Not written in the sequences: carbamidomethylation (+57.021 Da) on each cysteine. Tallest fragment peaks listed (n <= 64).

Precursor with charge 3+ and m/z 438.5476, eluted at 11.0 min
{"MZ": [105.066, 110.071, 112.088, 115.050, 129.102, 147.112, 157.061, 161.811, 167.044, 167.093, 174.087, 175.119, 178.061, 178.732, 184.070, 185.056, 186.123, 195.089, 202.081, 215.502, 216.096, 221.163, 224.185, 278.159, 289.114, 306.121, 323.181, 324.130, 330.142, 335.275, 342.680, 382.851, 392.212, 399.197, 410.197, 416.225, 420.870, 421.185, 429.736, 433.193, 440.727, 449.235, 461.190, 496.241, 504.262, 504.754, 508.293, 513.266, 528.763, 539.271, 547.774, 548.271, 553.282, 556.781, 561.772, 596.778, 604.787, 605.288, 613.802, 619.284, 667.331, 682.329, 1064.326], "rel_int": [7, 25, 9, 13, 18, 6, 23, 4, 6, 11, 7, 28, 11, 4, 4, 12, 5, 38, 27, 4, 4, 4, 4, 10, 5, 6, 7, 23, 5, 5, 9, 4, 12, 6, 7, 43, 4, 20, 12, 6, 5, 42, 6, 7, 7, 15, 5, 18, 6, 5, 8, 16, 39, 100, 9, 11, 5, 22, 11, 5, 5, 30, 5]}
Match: SNSQNVESHRR (confident, 99%)
Elemental formula: C50H84N22O20 | Protein: Rho guanine nucleotide exchange factor 26 (Arhgef26, D3YYY8) | Location: 262-272 | Taxon: Mus musculus | Order not shown by the fragments: S8-R10
Ion assignments:
  110.071 H immonium
  112.088 R-17 immonium
  174.087 a2
  175.119 y1
  184.070 b2-18
  185.056 b2-17
  202.081 b2
  216.096 int SQ
  278.159 y4^2
  289.114 b3
  330.142 int NSQ
  342.680 y5^2
  392.212 y6^2
  440.727 y7-17^2
  449.235 y7^2
  504.262 y8-18^2
  504.754 y8-17^2
  513.266 y8^2
  547.774 y9-18^2
  548.271 y9-17^2
  556.781 y9^2
  605.288 y10-17^2
  613.802 y10^2
  667.331 y5-17

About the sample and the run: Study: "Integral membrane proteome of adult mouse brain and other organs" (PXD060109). The sample material stems from Mus musculus. Sample conditions: genotype: wild type; material: lung; extract: integral membrane fraction (carbonate-extracted); time: adult. Proteolysis was carried out with trypsin.